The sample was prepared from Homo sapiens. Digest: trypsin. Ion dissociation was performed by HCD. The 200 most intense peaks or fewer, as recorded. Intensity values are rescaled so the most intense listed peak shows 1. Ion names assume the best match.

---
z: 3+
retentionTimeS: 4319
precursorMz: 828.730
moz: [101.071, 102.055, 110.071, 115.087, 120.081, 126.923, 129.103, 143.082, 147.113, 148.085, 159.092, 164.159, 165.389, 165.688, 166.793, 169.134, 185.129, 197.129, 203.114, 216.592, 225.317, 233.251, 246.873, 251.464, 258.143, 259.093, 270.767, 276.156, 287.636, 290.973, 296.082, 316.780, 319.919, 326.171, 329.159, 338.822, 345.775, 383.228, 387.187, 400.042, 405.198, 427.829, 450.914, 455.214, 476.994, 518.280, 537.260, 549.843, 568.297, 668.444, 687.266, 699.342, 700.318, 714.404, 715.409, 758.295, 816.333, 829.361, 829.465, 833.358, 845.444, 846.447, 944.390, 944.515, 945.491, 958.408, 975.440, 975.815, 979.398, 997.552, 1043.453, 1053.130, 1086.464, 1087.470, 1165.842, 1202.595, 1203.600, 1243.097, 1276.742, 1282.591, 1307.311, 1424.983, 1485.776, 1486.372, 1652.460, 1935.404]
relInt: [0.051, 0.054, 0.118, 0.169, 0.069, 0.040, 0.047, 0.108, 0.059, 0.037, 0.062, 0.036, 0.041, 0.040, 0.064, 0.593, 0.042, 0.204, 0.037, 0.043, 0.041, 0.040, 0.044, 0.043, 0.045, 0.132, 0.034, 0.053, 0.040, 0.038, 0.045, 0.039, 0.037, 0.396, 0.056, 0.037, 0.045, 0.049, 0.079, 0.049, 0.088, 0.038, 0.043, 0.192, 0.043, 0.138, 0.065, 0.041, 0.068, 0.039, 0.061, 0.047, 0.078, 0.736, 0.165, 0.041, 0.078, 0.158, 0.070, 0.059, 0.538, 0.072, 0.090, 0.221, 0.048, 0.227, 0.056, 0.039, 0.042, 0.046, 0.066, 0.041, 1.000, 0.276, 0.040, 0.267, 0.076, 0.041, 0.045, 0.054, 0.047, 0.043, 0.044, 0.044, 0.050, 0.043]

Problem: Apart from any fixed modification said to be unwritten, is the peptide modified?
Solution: Yes, namely carbamylation on the N-terminus.

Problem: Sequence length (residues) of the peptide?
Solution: A total of 20 residues.

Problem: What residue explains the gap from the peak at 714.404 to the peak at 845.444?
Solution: The residue matching the gap of 131.040 is methionine (M), residue mass 131.040.

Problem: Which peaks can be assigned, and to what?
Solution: 147.113 y(1); 276.156 y(2); 405.198 y(3); 518.280 y(4); 714.404 y(6); 845.444 y(7); 944.515 y(8); 1202.595 y(10); 143.082 b(1); 329.159 b(2); 537.260 b(4); 700.318 b(5); 958.408 b(7); 1086.464 b(8); 1282.591 b(10); 129.103 y(1)-18; 258.143 y(2)-18; 387.187 y(3)-18; 975.440 b(16)-17^2; 115.087 a(1); 169.134 int. PV-28; 197.129 int. PV; 259.093 int. EE; 326.171 int. PVE; 455.214 int. PVEE; 568.297 int. PVLEE; 101.071 Imm-Q; 102.055 Imm-E; 110.071 Imm-H; 159.092 Imm-W; 715.409 y(6)+i; 846.447 y(7)+i; 1087.470 b(8)+i; 1203.600 y(10)+i

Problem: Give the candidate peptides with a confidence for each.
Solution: [Carbamyl]-VWAHYEEQPVEEVMPVLEEK (0.99)

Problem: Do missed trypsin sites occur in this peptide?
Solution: No site was missed.

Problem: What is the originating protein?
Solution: Staphylococcal nuclease domain-containing protein 1 (SND1, Q7KZF4), residues 657 to 676.